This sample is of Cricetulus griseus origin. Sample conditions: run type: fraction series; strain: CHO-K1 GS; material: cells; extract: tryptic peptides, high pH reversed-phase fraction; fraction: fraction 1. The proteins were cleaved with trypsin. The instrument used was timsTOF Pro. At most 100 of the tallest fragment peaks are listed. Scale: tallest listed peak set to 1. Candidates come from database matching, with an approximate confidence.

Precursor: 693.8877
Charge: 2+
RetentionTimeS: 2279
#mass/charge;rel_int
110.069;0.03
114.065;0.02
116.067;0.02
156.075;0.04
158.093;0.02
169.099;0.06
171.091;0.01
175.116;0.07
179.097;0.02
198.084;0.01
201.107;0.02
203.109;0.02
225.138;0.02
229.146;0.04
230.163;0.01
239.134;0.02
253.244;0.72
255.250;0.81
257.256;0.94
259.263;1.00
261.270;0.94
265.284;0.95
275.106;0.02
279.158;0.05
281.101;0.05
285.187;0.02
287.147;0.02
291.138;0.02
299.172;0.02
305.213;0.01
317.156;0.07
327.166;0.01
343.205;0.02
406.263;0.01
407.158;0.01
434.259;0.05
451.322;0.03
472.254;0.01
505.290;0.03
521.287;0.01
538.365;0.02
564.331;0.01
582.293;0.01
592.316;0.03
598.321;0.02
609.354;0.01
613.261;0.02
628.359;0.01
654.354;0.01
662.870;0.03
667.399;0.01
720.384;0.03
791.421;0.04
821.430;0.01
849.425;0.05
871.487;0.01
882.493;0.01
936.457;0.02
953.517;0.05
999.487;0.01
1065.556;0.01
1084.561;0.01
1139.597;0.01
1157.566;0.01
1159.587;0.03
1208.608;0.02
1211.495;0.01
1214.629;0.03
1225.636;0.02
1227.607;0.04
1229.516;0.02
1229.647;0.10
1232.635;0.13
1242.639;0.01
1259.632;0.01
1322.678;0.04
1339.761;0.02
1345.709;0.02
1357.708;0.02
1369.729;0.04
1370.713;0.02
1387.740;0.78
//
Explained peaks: y1 +K(tmtpro) 451.322 | y3 +ES 667.399 | y5 +SQ 882.493 | y6 +A 953.517 | b1 +(tmtpro)-E 434.259 | b2 +A 505.290 | b3 +S 592.316 | b4 +Q 720.384 | b5 +E 849.425 | b6 +S 936.457 | a1 406.263 | a3 564.331 | a5 821.430 | tag ion 305.213
Likeliest peptide: (tmtpro)-EASQESK(tmtpro)
Confidence: 90%
Molecular formula: C46[13C]14H101N11[15N]4O21
Precursor mass error: -2.8 ppm
Bonds covered: 6 of 6
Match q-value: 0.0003
Organism: Cricetulus griseus
Precursor neutral mass: 1385.761 Da